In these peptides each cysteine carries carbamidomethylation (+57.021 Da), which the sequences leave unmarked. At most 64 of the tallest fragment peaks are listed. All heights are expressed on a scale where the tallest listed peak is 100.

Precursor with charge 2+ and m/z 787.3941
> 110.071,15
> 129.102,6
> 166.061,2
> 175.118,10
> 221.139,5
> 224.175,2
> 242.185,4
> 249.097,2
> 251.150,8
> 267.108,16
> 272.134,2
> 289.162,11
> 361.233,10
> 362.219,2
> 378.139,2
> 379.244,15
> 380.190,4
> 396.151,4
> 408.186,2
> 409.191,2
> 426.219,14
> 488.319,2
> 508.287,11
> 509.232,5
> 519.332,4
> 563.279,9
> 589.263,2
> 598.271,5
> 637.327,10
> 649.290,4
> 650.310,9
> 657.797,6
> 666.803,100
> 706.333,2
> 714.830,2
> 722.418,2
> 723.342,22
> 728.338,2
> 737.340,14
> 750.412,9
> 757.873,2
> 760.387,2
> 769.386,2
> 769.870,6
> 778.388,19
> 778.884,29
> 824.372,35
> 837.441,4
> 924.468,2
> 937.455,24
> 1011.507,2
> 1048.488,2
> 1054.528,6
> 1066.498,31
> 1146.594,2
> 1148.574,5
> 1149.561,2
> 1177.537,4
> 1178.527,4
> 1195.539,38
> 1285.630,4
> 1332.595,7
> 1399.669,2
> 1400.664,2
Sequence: KLHEELSSSHHNR
Estimated probability: 99%
Not ruled out: none close
Mods: none
Backbone bonds with an ion: 12 of 12
Taxon: Homo sapiens
Order taken from the database: none
Annotated peaks: 175.118: y1 +R | 289.162: y2 +N | 426.219: y3 +H | 563.279: y4 +H | 650.310: y5 +S | 737.340: y6 +S | 824.372: y7 +S | 937.455: y8 +L | 1066.498: y9 +E | 1195.539: y10 +E | 598.271: y10(2+) | 1332.595: y11 +H | 666.803: y11(2+) | 723.342: y12(2+) +L | 242.185: b2 +KL | 379.244: b3 +H | 508.287: b4 +E | 637.327: b5 +E | 750.412: b6 +L | 837.441: b7 +S | 924.468: b8 +S | 1011.507: b9 +S | 1148.574: b10 +H | 1285.630: b11 +H | 1399.669: b12 +N | 272.134: y2-NH3 | 409.191: y3-NH3 | 1048.488: y9-H2O | 1177.537: y10-H2O | 1178.527: y10-NH3 | 589.263: y10-H2O(2+) | 657.797: y11-H2O(2+) | 714.830: y12-NH3(2+) | 224.175: b2-H2O | 361.233: b3-H2O | 362.219: b3-NH3 | 722.418: a6 | 778.388: prec-H2O(2+) | 778.884: prec-NH3(2+) | 249.097: HE-H2O internal | 251.150: LH internal | 267.108: HE internal | 378.139: HEE-H2O internal | 380.190: LHE internal | 396.151: HEE internal | 509.232: LHEE internal | 110.071: H immonium | 1400.664: b12 M+1

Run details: Sample from Homo sapiens. Sample conditions: strain: K562; treatment: none (nuclear proteome); extract: nuclear extract, FASP digest; method: label-free, SAX fractionation; fraction: SAX pH 11. Proteins were digested with trypsin. Fragmentation used: HCD.